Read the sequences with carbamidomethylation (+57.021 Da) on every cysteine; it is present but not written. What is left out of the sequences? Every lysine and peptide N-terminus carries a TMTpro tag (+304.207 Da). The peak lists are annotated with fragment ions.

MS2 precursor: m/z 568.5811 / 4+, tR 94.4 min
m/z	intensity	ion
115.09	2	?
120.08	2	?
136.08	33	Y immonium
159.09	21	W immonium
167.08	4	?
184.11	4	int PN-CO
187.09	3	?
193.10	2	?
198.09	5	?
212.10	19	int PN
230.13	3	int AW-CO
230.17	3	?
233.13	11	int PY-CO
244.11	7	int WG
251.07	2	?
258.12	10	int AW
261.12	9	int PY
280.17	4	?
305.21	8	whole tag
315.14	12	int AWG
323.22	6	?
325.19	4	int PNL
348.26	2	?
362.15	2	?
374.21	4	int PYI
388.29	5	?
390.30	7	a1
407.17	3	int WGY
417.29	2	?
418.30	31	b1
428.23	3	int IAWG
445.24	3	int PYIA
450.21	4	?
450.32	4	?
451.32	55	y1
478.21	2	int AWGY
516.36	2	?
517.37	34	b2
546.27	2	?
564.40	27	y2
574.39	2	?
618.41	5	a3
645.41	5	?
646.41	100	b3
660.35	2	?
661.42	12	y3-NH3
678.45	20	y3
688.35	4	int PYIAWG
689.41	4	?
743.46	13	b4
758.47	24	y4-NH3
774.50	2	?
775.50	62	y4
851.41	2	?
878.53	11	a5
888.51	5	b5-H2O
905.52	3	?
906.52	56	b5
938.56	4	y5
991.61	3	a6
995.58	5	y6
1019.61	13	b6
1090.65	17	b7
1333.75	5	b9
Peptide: IVEPYIAWGYPNLK (99%)
Mods: only the fixed ones
Formula: C98[13C]14H169N19[15N]4O26
Mass error: -0.3 ppm
Backbone bonds with an ion: 13 of 13
Neutral mass: 2270.295 Da
Order not fixed by the main ion series: none

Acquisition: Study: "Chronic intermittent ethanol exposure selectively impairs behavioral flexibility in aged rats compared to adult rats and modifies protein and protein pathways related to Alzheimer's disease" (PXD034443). The sample material stems from Rattus norvegicus. Sample conditions: material: hippocampus; time: young adult (8 weeks old at start); tmt mix: ethanol gavage and water gavage rats; fraction: 16. The proteins were cleaved with trypsin. For these measurements the instrument was Q Exactive HF.